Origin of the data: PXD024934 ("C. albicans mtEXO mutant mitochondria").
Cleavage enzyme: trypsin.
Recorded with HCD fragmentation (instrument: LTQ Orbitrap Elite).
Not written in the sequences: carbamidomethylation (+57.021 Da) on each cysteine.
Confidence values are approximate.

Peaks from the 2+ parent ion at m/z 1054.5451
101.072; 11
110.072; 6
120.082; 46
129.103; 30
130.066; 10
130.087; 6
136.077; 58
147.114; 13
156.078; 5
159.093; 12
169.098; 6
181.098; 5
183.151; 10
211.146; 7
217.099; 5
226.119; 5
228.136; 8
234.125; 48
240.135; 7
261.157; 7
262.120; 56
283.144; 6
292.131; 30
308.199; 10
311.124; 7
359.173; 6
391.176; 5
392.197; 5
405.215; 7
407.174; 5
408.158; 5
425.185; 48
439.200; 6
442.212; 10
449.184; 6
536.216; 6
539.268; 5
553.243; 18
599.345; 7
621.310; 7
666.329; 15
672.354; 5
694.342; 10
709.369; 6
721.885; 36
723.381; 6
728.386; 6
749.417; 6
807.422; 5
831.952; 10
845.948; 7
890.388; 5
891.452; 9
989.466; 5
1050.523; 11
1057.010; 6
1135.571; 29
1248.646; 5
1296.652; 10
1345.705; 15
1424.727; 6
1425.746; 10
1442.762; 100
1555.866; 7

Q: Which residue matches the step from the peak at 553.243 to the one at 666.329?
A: The spacing of 113.086 matches leucine or isoleucine (L/I), whose residue mass is 113.084.

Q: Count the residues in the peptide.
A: Peptide length = 18 residues.

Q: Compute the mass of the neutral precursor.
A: 2107.076 Da, which is the difference m/z − 1.00728 multiplied by 2.

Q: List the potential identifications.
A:
  NFYQLPPLPSSDLNEFVK, probability 0.99

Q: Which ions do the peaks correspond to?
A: 101.07 (immonium Q), 120.08 (immonium F), 129.10 (y1-H2O), 130.09 (y1-NH3), 136.08 (immonium Y), 147.11 (y1), 183.15 (int LP-CO), 211.15 (int LP), 228.14 (int LN), 234.13 (a2), 262.12 (b2), 292.13 (int YQ), 308.20 (int LPP), 405.22 (int YQL), 407.17 (b3-H2O), 408.16 (b3-NH3), 425.19 (b3), 439.20 (int FYQ), 536.22 (b4-NH3), 553.24 (b4), 666.33 (b5), 721.89 (y13(2+)), 749.42 (y6), 1135.57 (y10), 1248.65 (y11), 1345.71 (y12), 1425.75 (y13-NH3), 1442.76 (y13)

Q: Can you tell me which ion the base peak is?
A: The ion y13 accounts for m/z 1442.762: the last 13 residues (PPLPSSDLNEFVK), charge 1+.

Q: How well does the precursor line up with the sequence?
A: Theory gives m/z 1054.5386; the error is then +6.2 ppm.